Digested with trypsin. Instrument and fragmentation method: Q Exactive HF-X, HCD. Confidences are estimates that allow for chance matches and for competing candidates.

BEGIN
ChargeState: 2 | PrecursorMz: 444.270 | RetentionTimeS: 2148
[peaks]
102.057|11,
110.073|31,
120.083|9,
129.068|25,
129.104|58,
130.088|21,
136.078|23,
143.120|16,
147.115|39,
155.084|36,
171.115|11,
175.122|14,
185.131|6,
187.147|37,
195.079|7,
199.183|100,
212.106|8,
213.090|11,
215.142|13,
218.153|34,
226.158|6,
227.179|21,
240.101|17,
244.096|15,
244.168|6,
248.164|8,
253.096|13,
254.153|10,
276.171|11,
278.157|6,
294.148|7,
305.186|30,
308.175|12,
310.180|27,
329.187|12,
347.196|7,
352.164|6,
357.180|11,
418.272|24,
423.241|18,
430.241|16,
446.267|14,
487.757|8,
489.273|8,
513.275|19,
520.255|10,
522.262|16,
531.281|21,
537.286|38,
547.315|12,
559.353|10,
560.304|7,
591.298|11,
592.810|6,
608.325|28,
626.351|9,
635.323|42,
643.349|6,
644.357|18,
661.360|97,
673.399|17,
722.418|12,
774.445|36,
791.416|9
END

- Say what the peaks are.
  147.115 → y1 +K
248.164 → y2 +T
305.186 → y3 +G
418.272 → y4 +I
547.315 → y5 +E
661.360 → y6 +N
774.445 → y7 +L
227.179 → b2 +LL
129.104 → y1-18
130.088 → y1-17
643.349 → y6-18
199.183 → a2
357.180 → int(LNE)
102.057 → imm. E

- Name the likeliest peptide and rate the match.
  LLNEIGTK [0.99]

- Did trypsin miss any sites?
  No missed cleavages.